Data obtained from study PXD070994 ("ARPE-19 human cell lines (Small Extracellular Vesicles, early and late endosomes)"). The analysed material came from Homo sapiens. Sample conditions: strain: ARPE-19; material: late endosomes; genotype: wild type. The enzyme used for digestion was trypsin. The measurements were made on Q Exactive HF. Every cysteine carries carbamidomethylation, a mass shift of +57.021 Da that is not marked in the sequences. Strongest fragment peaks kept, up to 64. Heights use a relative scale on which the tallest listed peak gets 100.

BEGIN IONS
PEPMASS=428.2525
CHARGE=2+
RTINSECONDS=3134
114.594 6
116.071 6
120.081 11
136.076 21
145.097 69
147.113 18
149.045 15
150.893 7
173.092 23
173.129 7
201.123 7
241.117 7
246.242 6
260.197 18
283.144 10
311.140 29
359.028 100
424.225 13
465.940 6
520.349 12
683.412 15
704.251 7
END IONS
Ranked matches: {"TAYFLLK": "98%"}
Modifications: none
Precursor error: +0.3 ppm
Explained intensity: 58%
From protein: Solute carrier family 66 member 2 (SLC66A2, Q8N2U9)
Position in protein: 218-224
Species: Homo sapiens
Order not fixed by the main ion series: T1-A2, F4-L5
Fragment ions: 120.08 [Imm-F], 136.08 [Imm-Y], 145.10 [a(2)], 147.11 [y(1)], 173.09 [b(2)], 260.20 [y(2)], 283.14 [YF-CO internal], 311.14 [YF internal], 424.23 [YFL internal], 520.35 [y(4)], 683.41 [y(5)]